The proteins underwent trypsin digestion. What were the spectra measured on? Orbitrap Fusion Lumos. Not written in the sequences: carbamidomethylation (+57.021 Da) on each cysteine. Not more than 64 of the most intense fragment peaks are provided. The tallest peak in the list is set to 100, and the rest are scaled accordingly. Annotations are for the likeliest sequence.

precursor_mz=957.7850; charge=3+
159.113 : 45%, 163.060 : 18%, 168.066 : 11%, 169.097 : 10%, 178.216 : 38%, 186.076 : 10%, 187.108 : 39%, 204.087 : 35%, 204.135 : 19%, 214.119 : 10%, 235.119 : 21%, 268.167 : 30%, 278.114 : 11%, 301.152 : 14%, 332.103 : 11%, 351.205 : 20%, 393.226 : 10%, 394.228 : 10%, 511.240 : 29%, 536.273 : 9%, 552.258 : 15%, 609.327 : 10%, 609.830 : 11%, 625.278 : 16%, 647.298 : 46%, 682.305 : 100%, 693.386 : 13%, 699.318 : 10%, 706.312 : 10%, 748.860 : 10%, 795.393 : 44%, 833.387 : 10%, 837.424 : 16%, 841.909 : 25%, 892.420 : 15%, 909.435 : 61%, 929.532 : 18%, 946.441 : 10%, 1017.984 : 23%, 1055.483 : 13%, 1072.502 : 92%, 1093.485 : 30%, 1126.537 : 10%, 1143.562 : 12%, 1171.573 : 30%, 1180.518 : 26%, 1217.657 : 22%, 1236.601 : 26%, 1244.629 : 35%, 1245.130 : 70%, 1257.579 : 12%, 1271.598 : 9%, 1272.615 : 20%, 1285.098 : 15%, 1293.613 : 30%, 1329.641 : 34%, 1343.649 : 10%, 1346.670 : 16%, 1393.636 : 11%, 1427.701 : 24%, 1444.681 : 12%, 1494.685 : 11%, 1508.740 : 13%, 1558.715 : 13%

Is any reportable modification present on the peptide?
No reportable modification.

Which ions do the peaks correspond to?
204.14: y2
351.21: y3
511.24: y4
625.28: y5
682.31: y6
795.39: y7
909.44: y8
1072.50: y9
1171.57: y10
1272.62: y11
1329.64: y12
1444.68: y13
1558.72: y14
1017.98: y18(2+)
1236.60: y23(2+)
1293.61: y24(2+)
187.11: b2
837.42: b9
536.27: b11(2+)
1427.70: b14
892.42: y8-NH3
1055.48: y9-NH3
1285.10: y24-NH3(2+)
169.10: b2-H2O
268.17: b3-H2O
841.91: b17-H2O(2+)
159.11: a2
235.12: int HP
278.11: int YN
301.15: int SVN
332.10: int GNC

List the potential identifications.
VSVNGATAHPHIENDGTVYNIGNCFGK (99%)

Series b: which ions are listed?
b2, b9, b11 and b14.